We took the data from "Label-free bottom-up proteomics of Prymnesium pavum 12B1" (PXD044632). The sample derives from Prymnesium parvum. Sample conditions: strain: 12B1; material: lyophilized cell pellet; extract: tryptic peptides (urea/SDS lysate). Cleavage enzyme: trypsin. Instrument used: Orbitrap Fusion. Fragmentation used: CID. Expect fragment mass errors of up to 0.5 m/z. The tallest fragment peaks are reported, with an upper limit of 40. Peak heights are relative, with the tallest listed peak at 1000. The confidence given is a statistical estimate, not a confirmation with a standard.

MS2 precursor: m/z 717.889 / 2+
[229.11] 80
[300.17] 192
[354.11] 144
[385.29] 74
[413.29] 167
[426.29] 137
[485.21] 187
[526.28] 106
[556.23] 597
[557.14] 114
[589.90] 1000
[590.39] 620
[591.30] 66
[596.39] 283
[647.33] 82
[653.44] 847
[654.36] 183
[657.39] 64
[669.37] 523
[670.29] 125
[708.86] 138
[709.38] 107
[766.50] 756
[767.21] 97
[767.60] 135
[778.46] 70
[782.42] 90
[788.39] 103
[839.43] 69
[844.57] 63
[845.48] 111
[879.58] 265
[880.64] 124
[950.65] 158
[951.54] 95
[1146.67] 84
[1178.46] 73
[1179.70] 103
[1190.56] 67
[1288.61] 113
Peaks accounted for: 426.29 -> y4, 596.39 -> y6, 653.44 -> y7, 766.50 -> y8, 879.58 -> y9, 950.65 -> y10, 589.90 -> y12++, 354.11 -> b3, 485.21 -> b4, 556.23 -> b5, 669.37 -> b6, 782.42 -> b7, 839.43 -> b8, 1146.67 -> b11, 1288.61 -> b13, 229.11 -> a2, 708.86 -> parent-H2O++, 557.14 -> b5 13C, 654.36 -> y7 13C, 670.29 -> b6 13C, 880.64 -> y9 13C, 951.54 -> y10 13C
Possible sequences:
1. (fo)-EVPMAILGGIHAAK (probable, 90%)
Modifications: formylation on the N-terminus | Elemental formula: C64H107N17O18S | Share of listed intensity explained: 73% | Cleavages seen: 10 of 13 | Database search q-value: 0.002 | Observed mass: 1433.763 Da | Stretches of unproven order: E1-V2, G9-I10